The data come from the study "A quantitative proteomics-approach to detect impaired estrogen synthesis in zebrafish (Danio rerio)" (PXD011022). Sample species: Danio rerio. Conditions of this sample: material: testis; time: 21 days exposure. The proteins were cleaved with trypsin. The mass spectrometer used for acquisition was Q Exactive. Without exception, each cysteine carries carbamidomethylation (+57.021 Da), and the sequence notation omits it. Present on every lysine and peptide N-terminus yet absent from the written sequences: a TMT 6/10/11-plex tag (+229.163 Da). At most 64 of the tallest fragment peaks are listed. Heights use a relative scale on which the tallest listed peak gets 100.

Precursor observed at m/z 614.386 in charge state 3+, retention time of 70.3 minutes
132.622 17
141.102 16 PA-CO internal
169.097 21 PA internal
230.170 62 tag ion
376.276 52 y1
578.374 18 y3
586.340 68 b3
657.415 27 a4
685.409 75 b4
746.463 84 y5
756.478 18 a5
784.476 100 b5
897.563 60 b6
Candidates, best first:
- LENVVLVVPATTK | confident
Chemical formula: C79[13C]8H151N17[15N]2O23 | Monoisotopic mass: 1840.1439 Da | Matched intensity: 97% | Bond coverage: 7 of 12 | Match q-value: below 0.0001 | From protein: Xaa-Pro aminopeptidase 1 (xpnpep1, A0A286Y8E9) | Species: Danio rerio | Residues whose order the peaks leave open: L1-N3, P9-A10